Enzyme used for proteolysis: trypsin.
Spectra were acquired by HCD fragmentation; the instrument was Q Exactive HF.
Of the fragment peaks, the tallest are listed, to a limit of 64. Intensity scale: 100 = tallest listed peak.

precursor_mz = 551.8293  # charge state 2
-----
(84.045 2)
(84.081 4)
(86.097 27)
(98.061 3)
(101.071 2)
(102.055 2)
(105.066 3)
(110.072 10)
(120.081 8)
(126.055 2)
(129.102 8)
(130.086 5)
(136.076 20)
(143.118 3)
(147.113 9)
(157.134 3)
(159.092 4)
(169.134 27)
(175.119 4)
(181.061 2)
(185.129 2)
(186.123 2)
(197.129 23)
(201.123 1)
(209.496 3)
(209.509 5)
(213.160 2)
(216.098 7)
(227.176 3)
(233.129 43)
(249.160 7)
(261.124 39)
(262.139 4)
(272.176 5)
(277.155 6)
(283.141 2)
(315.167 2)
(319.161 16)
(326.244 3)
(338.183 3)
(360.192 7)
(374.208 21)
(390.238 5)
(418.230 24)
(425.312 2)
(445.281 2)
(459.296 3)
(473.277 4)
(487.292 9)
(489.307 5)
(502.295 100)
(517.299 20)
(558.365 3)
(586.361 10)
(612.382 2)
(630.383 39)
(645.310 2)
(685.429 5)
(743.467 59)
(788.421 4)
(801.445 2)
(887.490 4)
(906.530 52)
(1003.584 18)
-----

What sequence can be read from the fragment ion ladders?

Given a precursor m/z of 551.8293 and a charge of 2+, the neutral mass equals 1101.644 Da.

Starting from water plus a proton (19.018), the y series reads from the C-terminus:
y1 147.113: +128.095 = K
y2 262.139: +115.026 = D
y3 319.161: +57.022 = G
y4 418.230: +99.069 = V
y5 517.299: +99.069 = V
y6 630.383: +113.084 = L/I
y7 743.467: +113.084 = L/I
y8 906.530: +163.063 = Y
y9 1003.584: +97.054 = P
From the final y ion to the full peptide (MH+): 99.07 = V

From the N-terminus, the b series, with one proton (1.007) as its origin:
b2 197.129: +196.122 = possibly P + V (order not shown)
b3 360.192: +163.063 = Y
b4 473.277: +113.085 = L/I
b5 586.361: +113.084 = L/I
b6 685.429: +99.068 = V

The peptide in the match is VPYLLVVGDK, at 1101.643 Da by calculation. The masses do not tell L from I, so that choice is not read from the ladders.

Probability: 0.99
Peak annotations: 502.295: y9²⁺, 743.467: y7, 906.530: y8, 233.129: int(PY-CO), 630.383: y6, 261.124: int(PY), 86.097: immonium L/I, 169.134: a2, 418.230: y4, 197.129: b2, 374.208: int(PYL), 517.299: y5, 136.076: immonium Y, 1003.584: y9, 319.161: y3, 586.361: b5, 147.113: y1, 487.292: int(PYLL), 129.102: y1-H2O, 249.160: int(YL-CO), 360.192: b3, 277.155: int(YL), 390.238: int(YLL), 130.086: y1-NH3, 685.429: b6, 489.307: int(YLLV), 262.139: y2, 84.081: immonium K-NH3, 473.277: b4, 326.244: int(LLV), 558.365: a5, 227.176: int(LL), 445.281: a4, 213.160: int(LV), 425.312: int(LLVV)